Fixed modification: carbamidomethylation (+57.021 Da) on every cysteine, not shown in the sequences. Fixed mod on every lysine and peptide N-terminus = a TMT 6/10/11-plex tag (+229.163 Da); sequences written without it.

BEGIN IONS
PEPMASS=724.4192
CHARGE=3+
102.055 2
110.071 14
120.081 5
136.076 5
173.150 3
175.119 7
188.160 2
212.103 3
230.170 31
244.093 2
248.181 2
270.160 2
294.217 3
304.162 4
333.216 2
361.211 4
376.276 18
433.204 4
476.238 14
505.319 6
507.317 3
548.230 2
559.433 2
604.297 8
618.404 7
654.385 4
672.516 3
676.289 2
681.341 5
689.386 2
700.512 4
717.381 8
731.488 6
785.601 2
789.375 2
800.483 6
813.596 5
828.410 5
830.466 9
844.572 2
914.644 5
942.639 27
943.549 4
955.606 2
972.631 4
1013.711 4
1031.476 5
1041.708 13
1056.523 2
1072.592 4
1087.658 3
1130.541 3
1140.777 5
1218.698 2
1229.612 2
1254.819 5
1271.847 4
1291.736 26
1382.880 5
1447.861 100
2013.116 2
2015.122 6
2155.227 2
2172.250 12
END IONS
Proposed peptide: KILEVVNQIQDEER (99%)
PTMs: only the fixed ones | Mass error: -0.3 ppm | Share of listed intensity explained: 31% | Bonds covered: 13 of 13 | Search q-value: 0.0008 | Protein: Endonuclease domain-containing 1 protein (ENDOD1, O94919) | Protein positions: 281-294 | Neutral mass: 2170.236 Da | Residues whose order the peaks leave open: none
Fragment ions:
imm(E) 102.055
y1 175.119
whole tag 230.170
b1++ 294.217
y2 304.162
y3 433.204
y4 548.230
a1 559.433
a2 672.516
y5 676.289
b2 700.512
a3 785.601
y6 789.375
b3 813.596
a4 914.644
b4 942.639
a5 1013.711
y8 1031.476
b5 1041.708
y9 1130.541
b6 1140.777
y10 1229.612
b7 1254.819
b8 1382.880

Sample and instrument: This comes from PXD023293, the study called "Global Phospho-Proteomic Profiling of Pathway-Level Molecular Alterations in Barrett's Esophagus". Sample from Homo sapiens. Sample conditions: material: esophageal biopsy; multiplexed: Barrett's esophagus, paired adjacent normal and non-Barrett's control biopsies. Protein cleavage by trypsin. Instrument for these spectra: Q Exactive HF-X. Charge deconvolution was applied to those fragments whose charge was readable.